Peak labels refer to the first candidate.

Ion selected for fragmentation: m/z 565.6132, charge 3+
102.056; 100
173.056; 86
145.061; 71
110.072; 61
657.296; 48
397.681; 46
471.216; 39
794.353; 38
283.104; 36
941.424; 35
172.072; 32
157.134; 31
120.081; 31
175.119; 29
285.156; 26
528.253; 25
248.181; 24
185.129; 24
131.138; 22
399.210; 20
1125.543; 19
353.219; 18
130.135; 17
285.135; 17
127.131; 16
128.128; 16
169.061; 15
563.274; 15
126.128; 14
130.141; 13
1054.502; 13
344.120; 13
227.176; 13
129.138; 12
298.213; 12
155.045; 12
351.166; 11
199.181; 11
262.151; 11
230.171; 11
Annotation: 102.056 = Imm-E, 110.072 = Imm-H, 120.081 = Imm-F, 145.061 = a1, 157.134 = IA-CO internal, 172.072 = GN internal, 173.056 = b1, 175.119 = y1, 185.129 = IA internal, 199.181 = LI-CO internal, 227.176 = LI internal, 262.151 = y2, 285.135 = FH internal, 285.156 = GNL internal, 298.213 = LIA internal, 344.120 = b3, 397.681 = y6^2, 399.210 = y3, 471.216 = y7^2, 528.253 = y4, 563.274 = y9^2, 657.296 = y5, 794.353 = y6, 941.424 = y7, 1054.502 = y8, 1125.543 = y9
Best match: [Carbamyl]-EGNLIAIFHEEHSR [near certain]
Modified residues: carbamylation on the N-terminus | Elemental formula: C73H111N23O24 | Matched intensity: 78% | Measured neutral mass: 1693.818 Da

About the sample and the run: Taxonomy: Homo sapiens. Human lung cancer cell line U1810 was transfected with a miR-372-3p mimic (AAGUGC seed motif) or a control siRNA, in biological triplicate. Proteome changes were measured by TMT-10plex labelling with HiRIEF fractionation to find targets of AAGUGC-microRNAs. FASP tryptic digestion, TMT-10plex labelling, pooled and separated by HiRIEF isoelectric focusing (IPG strips), fractions run on nano C18 LC with Q Exactive, HCD MS/MS top 5. The sample: strain: U1810; material: lung cancer cell line cells; time: 32 h after transfection; method: TMT-10plex, HiRIEF, Q Exactive. The peptides result from digestion with trypsin. Method used for fragmentation: HCD.